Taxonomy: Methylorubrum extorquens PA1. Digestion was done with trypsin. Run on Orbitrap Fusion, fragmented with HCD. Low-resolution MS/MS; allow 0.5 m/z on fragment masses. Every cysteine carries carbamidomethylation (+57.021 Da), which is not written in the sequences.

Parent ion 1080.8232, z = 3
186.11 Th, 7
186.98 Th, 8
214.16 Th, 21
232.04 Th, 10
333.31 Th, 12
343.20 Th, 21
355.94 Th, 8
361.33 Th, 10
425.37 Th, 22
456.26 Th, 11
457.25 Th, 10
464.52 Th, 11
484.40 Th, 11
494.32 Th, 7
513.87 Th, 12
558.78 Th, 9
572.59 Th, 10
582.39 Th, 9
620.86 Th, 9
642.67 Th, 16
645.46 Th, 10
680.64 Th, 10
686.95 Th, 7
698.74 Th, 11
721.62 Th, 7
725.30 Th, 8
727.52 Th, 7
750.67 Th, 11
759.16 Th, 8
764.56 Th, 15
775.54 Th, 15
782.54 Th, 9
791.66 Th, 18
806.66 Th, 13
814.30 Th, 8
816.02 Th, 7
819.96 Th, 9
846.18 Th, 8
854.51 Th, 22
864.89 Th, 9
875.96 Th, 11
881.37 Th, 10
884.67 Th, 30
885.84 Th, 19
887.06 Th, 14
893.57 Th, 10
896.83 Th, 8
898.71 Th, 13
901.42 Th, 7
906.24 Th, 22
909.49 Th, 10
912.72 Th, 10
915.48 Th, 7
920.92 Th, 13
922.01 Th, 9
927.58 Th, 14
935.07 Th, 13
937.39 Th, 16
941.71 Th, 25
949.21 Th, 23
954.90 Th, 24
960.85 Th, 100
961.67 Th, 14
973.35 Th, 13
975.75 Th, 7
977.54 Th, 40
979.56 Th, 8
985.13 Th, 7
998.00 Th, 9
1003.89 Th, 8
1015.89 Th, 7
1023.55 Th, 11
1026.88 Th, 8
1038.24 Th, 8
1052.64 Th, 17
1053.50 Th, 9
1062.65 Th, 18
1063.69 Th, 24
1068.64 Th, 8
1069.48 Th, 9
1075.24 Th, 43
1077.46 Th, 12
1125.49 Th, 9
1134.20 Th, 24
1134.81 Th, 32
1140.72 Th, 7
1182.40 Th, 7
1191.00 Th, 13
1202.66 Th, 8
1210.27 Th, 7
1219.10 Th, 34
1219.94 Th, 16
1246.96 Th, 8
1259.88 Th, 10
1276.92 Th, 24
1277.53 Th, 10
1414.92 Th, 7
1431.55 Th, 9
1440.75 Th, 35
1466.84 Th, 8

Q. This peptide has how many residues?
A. Residue count: 31.

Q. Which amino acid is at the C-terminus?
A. Arginine [R].

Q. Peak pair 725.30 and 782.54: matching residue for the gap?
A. That is a gap of 57.24, so it matches glycine (G) (residue mass 57.02).

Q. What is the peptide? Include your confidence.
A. SGSEPTEDGLDAEAAGQVNEGTVDEGHYHLR, 90%

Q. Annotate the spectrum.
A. 214.16 -> b3-H2O | 232.04 -> b3 | 343.20 -> b4-H2O | 361.33 -> b4 | 425.37 -> y3 | 456.26 -> y7^2+ | 513.87 -> y8^2+ | 725.30 -> y5 | 782.54 -> y6 | 906.24 -> y16^2+ or b19-H2O^2+ | 941.71 -> y17^2+ | 960.85 -> y27^3+ | 973.35 -> b10 | 979.56 -> b20^2+ | 1003.89 -> y28^3+ | 1075.24 -> precursor-H2O^3+ | 1077.46 -> y20^2+ | 1125.49 -> y9 | 1134.81 -> y21^2+ | 1191.00 -> y22^2+ | 1219.10 -> y23^2+ | 1277.53 -> y24^2+ | 1440.75 -> y27^2+